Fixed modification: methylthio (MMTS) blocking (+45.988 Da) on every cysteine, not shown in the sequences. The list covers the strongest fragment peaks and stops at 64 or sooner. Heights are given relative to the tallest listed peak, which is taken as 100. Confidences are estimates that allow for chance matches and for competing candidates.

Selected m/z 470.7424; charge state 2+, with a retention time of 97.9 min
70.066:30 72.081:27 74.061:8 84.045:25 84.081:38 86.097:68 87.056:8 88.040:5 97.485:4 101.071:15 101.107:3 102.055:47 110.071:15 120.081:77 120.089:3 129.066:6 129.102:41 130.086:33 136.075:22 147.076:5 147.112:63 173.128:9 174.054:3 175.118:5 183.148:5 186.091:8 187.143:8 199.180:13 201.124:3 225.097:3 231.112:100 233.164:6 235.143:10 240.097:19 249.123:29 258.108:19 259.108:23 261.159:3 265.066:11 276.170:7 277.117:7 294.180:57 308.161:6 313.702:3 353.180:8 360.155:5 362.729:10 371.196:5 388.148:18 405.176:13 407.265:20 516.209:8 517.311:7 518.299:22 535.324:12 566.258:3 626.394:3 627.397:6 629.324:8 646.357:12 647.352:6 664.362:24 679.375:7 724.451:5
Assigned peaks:
147.112 y1 +K
294.180 y2 +F
407.265 y3 +I
535.324 y4 +Q
664.362 y5 +E
277.117 b2 +EF
129.102 y1-H2O
130.086 y1-NH3
276.170 y2-H2O
517.311 y4-H2O
518.299 y4-NH3
646.357 y5-H2O
259.108 b2-H2O
388.148 b3-H2O
516.209 b4-H2O
102.055 a1
249.123 a2
233.164 int(IF-CO)
240.097 int(EQ-H2O)
258.108 int(EQ)
261.159 int(IF)
405.176 int(FEQ)
84.045 Imm-E-H2O
84.081 Imm-K-NH3
86.097 Imm-L/I
101.071 Imm-Q
101.107 Imm-K
120.081 Imm-F
Best match: EFEQIFK, 99%
Elemental formula: C45H65N9O13; Theoretical neutral mass: 939.4702 Da; Explained intensity: 65%; From protein: Exportin-1 (CRM1, P30822); Position in protein: 189-195; Species: Saccharomyces cerevisiae; Neutral mass: 939.470 Da; Residues the ladder does not order: E1-F2

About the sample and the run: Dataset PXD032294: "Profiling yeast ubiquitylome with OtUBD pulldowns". The analysed material came from Saccharomyces cerevisiae. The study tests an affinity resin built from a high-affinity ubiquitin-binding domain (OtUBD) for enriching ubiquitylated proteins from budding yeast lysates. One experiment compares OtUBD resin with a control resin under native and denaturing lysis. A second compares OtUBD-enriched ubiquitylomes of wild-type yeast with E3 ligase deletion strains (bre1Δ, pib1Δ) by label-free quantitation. Sample details: material: whole cell lysate, affinity pulldown eluate; medium: YPD; time: mid-exponential phase. The proteins underwent trypsin digestion. These spectra were measured on Q Exactive.